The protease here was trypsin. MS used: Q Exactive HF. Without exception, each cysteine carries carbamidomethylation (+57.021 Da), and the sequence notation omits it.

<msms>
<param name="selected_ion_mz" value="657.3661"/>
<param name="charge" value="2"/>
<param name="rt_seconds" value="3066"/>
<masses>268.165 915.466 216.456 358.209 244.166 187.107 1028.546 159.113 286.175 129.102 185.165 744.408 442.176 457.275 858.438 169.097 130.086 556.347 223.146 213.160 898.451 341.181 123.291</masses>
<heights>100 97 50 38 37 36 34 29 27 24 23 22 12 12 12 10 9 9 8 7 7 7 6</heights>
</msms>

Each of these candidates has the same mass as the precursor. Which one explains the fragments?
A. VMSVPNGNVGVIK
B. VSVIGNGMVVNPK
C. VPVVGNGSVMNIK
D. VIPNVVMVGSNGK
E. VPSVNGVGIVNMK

Which one? B, VSVIGNGMVVNPK. The b and y ions that match come to 1 for A, 10 for B, 0 for C, 1 for D and 0 for E.

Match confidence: very high
Peaks accounted for: 268.165 = b3-H2O | 915.466 = y9 | 358.209 = y3 | 244.166 = y2 | 187.107 = b2 | 1028.546 = y10 | 159.113 = a2 | 286.175 = b3 | 129.102 = y1-H2O | 185.165 = int VI-CO | 744.408 = y7 | 457.275 = y4 | 858.438 = y8 | 169.097 = b2-H2O | 130.086 = y1-NH3 | 556.347 = y5 | 213.160 = int VI | 898.451 = y9-NH3 | 341.181 = y3-NH3